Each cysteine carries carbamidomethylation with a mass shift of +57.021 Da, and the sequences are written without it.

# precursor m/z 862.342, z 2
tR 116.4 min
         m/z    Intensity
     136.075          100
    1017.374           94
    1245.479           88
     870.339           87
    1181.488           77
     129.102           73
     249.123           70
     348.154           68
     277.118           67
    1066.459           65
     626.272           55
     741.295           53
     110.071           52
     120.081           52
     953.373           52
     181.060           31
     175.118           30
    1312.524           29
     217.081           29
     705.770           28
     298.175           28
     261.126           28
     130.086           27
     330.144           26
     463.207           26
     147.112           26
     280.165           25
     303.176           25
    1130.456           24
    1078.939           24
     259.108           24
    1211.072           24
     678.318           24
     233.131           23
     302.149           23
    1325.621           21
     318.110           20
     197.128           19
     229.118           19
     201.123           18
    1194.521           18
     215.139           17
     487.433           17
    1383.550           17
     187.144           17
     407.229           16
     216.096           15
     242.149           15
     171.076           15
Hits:
  EFAMDLM(+15.99)EDYCGAR (99%)
PTMs: oxidation on M7 | Elemental formula: C71H106N18O26S3 | Calculated mass: 1722.6688 Da | Share of listed intensity explained: 67% | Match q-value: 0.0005 | Order not fixed by the main ion series: E1-F2, G12-A13
Annotation:
ion	m/z
imm(F)	120.081
imm(Y)	136.075
y1	175.118
DL-CO internal	201.123
DL internal	229.118
LM(+15.99)-CO internal	233.131
a2	249.123
b2-H2O	259.108
LM(+15.99) internal	261.126
b2	277.118
y3	303.176
AMD internal	318.110
b3-H2O	330.144
b3	348.154
y4	463.207
y5	626.272
y6	741.295
y7	870.339
y8-CH4SO	953.373
y8	1017.374
y9-CH4SO	1066.459
y9	1130.456
y10-CH4SO	1181.488
y10	1245.479
y11-CH4SO	1312.524

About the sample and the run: Experimental condition: organism: microbial mat metagenome (Epsilon- and Gammaproteobacteria); material: filamentous microbial biofilm; setting: shallow-water marine gas vent, about 3 m depth; extract: total protein, Laemmli buffer and urea, in-gel trypsin digest; method: label-free nanoLC-MS/MS, C18, Q Exactive HF, data-dependent acquisition. Protease for the digest: trypsin.